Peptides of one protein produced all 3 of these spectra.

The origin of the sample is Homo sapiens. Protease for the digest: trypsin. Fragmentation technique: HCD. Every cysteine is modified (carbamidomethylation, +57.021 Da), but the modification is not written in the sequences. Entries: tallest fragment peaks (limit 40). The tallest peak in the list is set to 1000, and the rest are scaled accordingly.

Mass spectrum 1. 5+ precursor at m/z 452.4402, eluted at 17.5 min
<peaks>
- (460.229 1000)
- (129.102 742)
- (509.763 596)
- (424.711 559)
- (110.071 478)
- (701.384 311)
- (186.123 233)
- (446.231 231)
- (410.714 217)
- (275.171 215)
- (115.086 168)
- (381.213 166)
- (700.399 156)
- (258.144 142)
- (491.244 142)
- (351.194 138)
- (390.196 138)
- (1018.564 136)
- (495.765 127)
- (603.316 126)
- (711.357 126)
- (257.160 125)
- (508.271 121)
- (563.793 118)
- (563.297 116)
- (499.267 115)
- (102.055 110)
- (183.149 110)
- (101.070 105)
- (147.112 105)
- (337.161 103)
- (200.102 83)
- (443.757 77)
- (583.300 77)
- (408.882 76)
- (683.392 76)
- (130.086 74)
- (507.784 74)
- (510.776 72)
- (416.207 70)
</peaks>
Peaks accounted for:
147.112,y1
275.171,y2
390.196,y3
491.244,y4
701.384,y6
351.194,y6++
443.757,y8++
508.271,y9++
200.102,b2
337.161,b3
583.300,b5
711.357,b6
424.711,b7++
460.229,b8++
509.763,b9++
129.102,y1-H2O
130.086,y1-NH3
257.160,y2-H2O
258.144,y2-NH3
499.267,y9-H2O++
563.297,y10-H2O++
563.793,y10-NH3++
186.123,internal GK
101.070,Q immonium
102.055,E immonium
110.071,H immonium
Candidates:
  AQHVFQHAVPQEGKPITN[Deamidated]QK	99%

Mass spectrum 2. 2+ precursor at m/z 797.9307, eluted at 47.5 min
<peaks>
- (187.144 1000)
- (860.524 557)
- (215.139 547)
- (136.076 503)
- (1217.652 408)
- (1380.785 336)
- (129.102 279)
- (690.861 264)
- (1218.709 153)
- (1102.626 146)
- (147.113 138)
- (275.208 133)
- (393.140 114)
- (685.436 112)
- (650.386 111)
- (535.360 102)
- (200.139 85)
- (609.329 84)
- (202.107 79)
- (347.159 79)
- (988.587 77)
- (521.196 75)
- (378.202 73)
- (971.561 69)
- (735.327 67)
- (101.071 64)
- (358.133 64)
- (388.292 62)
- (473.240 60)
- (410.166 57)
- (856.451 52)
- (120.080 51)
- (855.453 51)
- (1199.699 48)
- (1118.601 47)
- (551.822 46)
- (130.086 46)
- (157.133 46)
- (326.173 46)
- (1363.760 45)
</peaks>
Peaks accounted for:
147.113,y1
275.208,y2
388.292,y3
535.360,y4
650.386,y5
860.524,y7
988.587,y8
1102.626,y9
551.822,y9++
1217.652,y10
609.329,y10++
690.861,y11++
215.139,b2
378.202,b3
735.327,b6
129.102,y1-H2O
130.086,y1-NH3
971.561,y8-NH3
187.144,a2
326.173,internal PID
358.133,internal N[Deamidated]NQ
393.140,internal YN[Deamidated]N
473.240,internal PIDF
521.196,internal YN[Deamidated]NQ
101.071,Q immonium
120.080,F immonium
136.076,Y immonium
Candidates:
  TLYN[Deamidated]NQPIDFLKK	99%

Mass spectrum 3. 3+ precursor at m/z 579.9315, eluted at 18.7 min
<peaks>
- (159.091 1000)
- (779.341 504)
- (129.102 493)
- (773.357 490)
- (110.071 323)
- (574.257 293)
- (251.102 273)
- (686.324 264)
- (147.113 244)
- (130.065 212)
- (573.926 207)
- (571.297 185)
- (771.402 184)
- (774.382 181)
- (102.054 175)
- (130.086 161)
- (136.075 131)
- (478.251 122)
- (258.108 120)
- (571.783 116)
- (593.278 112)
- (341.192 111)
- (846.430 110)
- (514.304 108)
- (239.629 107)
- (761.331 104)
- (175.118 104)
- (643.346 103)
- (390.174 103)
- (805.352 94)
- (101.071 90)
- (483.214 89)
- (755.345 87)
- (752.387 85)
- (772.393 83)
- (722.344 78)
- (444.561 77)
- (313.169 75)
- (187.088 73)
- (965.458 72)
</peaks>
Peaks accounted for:
147.113,y1
341.192,y3
478.251,y4
239.629,y4++
593.278,y5
779.341,y7
390.174,y7++
483.214,y8++
571.297,b4
686.324,b5
773.357,b6
129.102,y1-H2O
130.086,y1-NH3
761.331,y7-H2O
755.345,b6-H2O
573.926,p-H2O+++
574.257,p-NH3+++
102.054,E immonium
110.071,H immonium
159.091,W immonium
Candidates:
  WRVEN[Deamidated]SWGEDHGHK	95%

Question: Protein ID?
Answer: Bleomycin hydrolase (BLMH, Q13867).

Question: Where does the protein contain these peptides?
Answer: AQHVFQHAVPQEGKPITNQK (49-68), TLYNNQPIDFLKK (298-310), WRVENSWGEDHGHK (392-405).

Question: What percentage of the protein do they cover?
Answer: Sequence coverage: 47/455 residues, 10%.